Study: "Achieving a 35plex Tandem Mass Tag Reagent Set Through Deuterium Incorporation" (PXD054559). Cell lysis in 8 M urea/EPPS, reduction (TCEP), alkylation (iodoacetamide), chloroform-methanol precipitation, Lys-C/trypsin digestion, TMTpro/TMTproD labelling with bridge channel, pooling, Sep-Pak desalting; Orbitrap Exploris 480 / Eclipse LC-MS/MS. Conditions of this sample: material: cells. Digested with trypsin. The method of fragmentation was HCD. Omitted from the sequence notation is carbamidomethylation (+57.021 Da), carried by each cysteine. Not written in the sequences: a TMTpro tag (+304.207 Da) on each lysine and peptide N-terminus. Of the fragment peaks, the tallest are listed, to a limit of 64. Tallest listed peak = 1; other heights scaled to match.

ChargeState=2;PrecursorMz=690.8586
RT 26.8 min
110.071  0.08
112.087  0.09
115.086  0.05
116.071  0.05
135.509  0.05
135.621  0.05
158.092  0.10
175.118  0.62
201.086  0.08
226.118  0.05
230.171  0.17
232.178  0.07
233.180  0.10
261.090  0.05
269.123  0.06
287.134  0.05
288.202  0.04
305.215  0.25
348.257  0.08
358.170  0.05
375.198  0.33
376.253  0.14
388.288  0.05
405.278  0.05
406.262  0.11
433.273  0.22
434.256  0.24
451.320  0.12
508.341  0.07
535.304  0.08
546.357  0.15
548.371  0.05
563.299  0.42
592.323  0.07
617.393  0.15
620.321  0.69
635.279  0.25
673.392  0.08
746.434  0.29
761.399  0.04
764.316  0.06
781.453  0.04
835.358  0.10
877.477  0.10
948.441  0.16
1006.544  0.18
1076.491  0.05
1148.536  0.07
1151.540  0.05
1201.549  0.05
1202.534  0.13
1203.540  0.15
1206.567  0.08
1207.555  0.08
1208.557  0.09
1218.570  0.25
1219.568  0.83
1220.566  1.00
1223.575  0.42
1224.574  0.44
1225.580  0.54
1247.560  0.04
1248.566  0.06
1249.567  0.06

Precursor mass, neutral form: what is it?
That works out to 1379.703 Da: (m/z − 1.00728) × 2.

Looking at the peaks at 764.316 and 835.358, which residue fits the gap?
The gap comes to 71.042. The residue that fits is alanine (A), residue mass 71.037.

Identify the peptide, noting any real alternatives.
1) QLAEMEAER: 0.99

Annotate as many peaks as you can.
112.087 immonium R-NH3, 158.092 y1-NH3, 175.118 y1, 287.134 y2-NH3, 305.215 whole tag, 358.170 y3-NH3, 375.198 y3, 405.278 a1, 433.273 b1, 546.357 b2, 617.393 b3, 635.279 y5, 746.434 b4, 764.316 y6, 835.358 y7, 877.477 b5, 948.441 y8

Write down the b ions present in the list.
b1, b2, b3, b4 and b5.

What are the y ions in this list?
y1, y3, y5, y6, y7 and y8.

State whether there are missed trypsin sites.
None.

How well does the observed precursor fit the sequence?
m/z calculated: 690.8593. Resulting error: -0.9 ppm.